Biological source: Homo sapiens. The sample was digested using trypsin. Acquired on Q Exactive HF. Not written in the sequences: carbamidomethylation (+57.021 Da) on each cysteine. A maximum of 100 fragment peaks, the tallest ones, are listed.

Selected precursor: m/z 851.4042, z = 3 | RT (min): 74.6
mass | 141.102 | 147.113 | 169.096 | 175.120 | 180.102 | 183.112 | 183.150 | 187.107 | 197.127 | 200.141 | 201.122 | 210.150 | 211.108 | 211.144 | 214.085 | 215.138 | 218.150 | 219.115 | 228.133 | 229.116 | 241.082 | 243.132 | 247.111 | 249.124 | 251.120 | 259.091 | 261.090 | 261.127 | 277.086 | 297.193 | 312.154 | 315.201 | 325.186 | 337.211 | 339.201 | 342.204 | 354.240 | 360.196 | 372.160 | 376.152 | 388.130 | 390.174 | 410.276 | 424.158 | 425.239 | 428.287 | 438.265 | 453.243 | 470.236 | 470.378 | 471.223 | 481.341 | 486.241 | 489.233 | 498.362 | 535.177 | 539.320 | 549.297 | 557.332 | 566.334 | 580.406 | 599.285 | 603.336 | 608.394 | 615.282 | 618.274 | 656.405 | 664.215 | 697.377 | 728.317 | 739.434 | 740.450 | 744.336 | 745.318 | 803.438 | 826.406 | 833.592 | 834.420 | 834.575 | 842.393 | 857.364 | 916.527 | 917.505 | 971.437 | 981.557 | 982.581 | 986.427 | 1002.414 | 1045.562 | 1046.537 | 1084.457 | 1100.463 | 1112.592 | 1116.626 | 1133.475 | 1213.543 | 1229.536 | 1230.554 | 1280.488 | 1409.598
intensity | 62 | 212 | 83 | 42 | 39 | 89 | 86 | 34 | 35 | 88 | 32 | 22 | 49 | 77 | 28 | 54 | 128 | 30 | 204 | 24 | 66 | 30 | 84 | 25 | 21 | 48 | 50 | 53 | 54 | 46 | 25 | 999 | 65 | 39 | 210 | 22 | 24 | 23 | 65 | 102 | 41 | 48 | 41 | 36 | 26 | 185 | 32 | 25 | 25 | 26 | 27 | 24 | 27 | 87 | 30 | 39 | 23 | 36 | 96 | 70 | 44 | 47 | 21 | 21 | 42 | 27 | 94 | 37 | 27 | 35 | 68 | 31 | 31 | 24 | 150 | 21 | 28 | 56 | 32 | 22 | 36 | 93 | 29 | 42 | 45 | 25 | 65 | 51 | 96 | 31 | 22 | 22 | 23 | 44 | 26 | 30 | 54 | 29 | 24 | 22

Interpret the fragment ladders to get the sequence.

Precursor neutral mass is 2551.191 Da (m/z 851.4042, charge state 3+).

For the y series, read from the C-terminus and start from water plus a proton (19.018):
y1 147.113: +128.095 = K
y2 218.150: +71.037 = A
y3 315.201: +97.051 = P
y4 428.287: +113.086 = L/I
y5 557.332: +129.045 = E
y6 656.405: +99.073 = V
y7 803.438: +147.033 = M(+15.99)
y8 916.527: +113.089 = L/I
y9 1045.562: +129.035 = E
The whole peptide (MH+) lies 1506.64 above the last y ion, matching residues not identified by this step

For the b series, read from the N-terminus and start from a proton (1.007):
b2 228.133: +227.126 = a gap (could be A + R, or L/I + N, or Q + V, in either order)
b3 325.186: +97.053 = P
b4 438.265: +113.079 = L/I
b5 566.334: +128.069 = Q
b6 697.377: +131.043 = M
b7 826.406: +129.029 = E
b ion 1213.543: +387.137 = residues not identified by this step

Joining the ladders at b 1213.543 and y 1045.562: 294.10 = a gap (could be F + M(+15.99), or M + Y, in either order)

What the steps support is <gap 227.126>PLQME<gap 387.137><gap 294.10>ELM(ox)VELPAK; they leave the rest open. Each L may be isoleucine.

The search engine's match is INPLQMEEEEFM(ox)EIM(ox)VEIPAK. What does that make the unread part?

Gap 227.126 -> IN (227.127)
Gap 387.137 -> EEE (387.128)
Gap 294.10 -> FM(ox) (294.104)
The whole peptide comes to 2551.190 Da, against 2551.191 measured.

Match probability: 0.85
Also possible: INPLQM(ox)EEEEFMEIM(ox)VEIPAK	0.10
Ions assigned, taking the likeliest candidate:
- 141.10: internal-PA-CO
- 147.11: y1
- 169.10: internal-PA
- 183.15: internal-PL-CO
- 200.14: a2
- 201.12: y2-NH3
- 211.11: b2-NH3
- 211.14: internal-PL
- 215.14: internal-EI-CO
- 218.15: y2
- 219.12: internal-M(ox)V-CO
- 228.13: b2
- 241.08: internal-EE-H2O
- 243.13: internal-EI
- 247.11: internal-M(ox)V
- 259.09: internal-EE
- 261.09: internal-ME
- 261.13: internal-IM(ox)
- 277.09: internal-M(ox)E
- 297.19: a3
- 315.20: y3
- 325.19: b3
- 339.20: internal-PLQ
- 342.20: internal-VEI
- 360.20: internal-IM(ox)V
- 376.15: internal-M(ox)VE
- 410.28: y4-H2O
- 428.29: y4
- 438.27: b4
- 453.24: internal-NPLQ
- 539.32: y5-H2O
- 549.30: b5-NH3
- 557.33: y5
- 566.33: b5
- 599.29: internal-PLQME
- 656.41: y6
- 697.38: b6
- 739.43: y7-CH4SO
- 803.44: y7
- 826.41: b7
- 916.53: y8
- 981.56: y9-CH4SO
- 1045.56: y9
- 1213.54: b10